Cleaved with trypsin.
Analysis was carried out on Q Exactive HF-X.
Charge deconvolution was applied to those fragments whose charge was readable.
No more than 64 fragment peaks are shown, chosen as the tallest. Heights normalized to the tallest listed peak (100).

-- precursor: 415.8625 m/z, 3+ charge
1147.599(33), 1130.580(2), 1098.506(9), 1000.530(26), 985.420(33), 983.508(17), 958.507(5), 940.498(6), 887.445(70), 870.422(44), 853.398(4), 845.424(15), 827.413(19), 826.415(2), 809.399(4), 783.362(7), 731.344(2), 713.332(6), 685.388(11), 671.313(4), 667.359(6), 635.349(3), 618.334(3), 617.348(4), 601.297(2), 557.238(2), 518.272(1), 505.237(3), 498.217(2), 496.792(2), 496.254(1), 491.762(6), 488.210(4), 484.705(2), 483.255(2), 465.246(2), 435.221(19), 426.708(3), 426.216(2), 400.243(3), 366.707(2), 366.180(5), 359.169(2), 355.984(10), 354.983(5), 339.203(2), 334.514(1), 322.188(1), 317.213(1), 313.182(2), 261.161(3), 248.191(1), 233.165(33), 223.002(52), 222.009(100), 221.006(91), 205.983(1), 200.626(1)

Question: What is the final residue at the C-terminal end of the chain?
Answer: Residue: arginine (R).

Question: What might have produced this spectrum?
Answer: FISDRES(ph)RR
Match probability: 95%

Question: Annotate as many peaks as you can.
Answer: y3-H3PO4++ at 200.626 | a2 at 233.165 | b2 at 261.161 | internal SDR at 359.169 | y3-H3PO4 at 400.243 | y7-NH3++ at 484.705 | internal SDRE at 488.210 | y3 at 498.217 | y5-H3PO4 at 685.388 | y5 at 783.362 | y7-H3PO4 at 887.445 | y7 at 985.420 | y8-H3PO4 at 1000.530 | y8 at 1098.506

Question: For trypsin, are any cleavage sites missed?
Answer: 2 missed: after R5 and R8.

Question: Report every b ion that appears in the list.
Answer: b2.

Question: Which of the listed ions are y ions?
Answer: y3, y5, y7 and y8.